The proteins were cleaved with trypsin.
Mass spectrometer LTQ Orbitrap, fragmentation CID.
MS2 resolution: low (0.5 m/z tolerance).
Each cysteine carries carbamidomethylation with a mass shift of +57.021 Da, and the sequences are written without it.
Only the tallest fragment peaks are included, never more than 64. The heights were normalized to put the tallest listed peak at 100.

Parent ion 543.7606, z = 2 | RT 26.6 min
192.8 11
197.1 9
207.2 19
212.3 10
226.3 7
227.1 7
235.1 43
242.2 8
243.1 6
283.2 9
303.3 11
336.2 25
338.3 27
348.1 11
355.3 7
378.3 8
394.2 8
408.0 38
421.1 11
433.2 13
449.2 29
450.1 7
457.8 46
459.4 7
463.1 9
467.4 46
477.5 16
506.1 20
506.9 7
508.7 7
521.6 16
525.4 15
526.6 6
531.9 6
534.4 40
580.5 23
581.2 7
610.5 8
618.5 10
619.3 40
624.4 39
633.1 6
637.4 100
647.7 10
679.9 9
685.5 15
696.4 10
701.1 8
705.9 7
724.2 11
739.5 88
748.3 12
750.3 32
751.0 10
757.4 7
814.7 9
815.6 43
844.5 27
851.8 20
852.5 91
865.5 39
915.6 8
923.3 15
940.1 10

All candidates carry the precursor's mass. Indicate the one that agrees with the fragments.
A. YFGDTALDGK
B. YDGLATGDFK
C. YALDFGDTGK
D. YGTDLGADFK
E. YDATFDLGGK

Best fit: C

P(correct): 0.99
Peak annotations: 852.5 [y8] | 739.5 [y7] | 235.1 [b2] | 534.4 [prec-H2O^2+] | 865.5 [b8-H2O] | 624.4 [y6] | 207.2 [a2] | 477.5 [y5] | 348.1 [b3] | 463.1 [b4] | 610.5 [b5] | 459.4 [y5-H2O]